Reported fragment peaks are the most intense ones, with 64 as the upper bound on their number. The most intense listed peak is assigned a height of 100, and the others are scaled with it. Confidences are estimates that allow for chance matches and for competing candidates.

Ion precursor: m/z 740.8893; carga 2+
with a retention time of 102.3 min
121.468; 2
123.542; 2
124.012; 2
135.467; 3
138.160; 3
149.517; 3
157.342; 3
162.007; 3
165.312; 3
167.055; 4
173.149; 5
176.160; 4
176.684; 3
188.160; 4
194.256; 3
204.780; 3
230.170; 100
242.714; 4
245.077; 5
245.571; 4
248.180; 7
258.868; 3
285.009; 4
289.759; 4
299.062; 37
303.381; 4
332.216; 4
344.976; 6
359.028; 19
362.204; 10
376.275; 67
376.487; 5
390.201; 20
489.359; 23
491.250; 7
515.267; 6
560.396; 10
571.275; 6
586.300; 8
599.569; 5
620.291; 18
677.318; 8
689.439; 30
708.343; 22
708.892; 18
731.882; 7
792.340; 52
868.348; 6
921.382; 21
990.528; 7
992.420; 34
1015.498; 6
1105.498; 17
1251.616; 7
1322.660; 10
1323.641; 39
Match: (+229.16)-C(+57.02)TEGDEAIK(+229.16) 99%
Chemical formula: C56[13C]8H107N13[15N]2O22S
Mass error: -0.3 ppm
Matched intensity: 61%
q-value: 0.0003
Source protein: Collagen alpha-2(IV) chain (COL4A2, P08572)
Residues: 485-493
Observed mass: 1479.764 Da
Residues whose order the peaks leave open: none
Peak annotations: 230.170 tag ion; 245.077 internal DE; 362.204 a1; 376.275 y1; 390.201 b1; 489.359 y2; 491.250 b2; 560.396 y3; 620.291 b3; 677.318 b4; 689.439 y4; 731.882 p-H2O++; 792.340 b5; 921.382 b6; 990.528 y7; 992.420 b7; 1105.498 b8

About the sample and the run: The biological material was derived from Homo sapiens. The sample: material: lung tissue; clinical group: never-smoker lung adenocarcinoma without EGFR or ALK alteration; extract: tryptic peptides, high-pH reversed-phase fraction, global proteome; fraction: 15. The proteins were cleaved with trypsin. Instrument: Q Exactive (fragmentation by HCD).